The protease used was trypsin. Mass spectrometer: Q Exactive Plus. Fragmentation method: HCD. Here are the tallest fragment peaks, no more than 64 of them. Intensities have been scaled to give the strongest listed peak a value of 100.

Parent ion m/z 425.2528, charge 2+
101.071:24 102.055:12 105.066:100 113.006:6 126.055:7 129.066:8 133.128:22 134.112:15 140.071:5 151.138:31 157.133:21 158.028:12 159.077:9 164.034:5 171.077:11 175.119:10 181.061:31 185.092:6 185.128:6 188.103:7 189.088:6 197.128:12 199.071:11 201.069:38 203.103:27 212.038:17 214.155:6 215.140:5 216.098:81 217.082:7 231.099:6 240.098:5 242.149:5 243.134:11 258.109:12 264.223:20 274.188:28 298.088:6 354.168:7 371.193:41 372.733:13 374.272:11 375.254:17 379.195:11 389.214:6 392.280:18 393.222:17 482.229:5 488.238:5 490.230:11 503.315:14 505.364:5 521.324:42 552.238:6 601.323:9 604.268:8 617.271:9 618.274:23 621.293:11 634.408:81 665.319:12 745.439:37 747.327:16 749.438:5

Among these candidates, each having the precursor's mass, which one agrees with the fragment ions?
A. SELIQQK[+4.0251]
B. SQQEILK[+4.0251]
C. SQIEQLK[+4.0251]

The answer is C. Compare the matched b and y ions: 2 for A, 4 for B and 6 for C.

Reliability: secure
Ion assignments: 151.138 y1 | 264.223 y2 | 392.280 y3 | 521.324 y4 | 634.408 y5 | 216.098 b2 | 133.128 y1-18 | 134.112 y1-17 | 374.272 y3-18 | 375.254 y3-17 | 503.315 y4-18 | 745.439 y6-17 | 372.733 y6-18^2 | 199.071 b2-17 | 188.103 a2 | 371.193 internal QIE | 101.071 immonium Q | 102.055 immonium E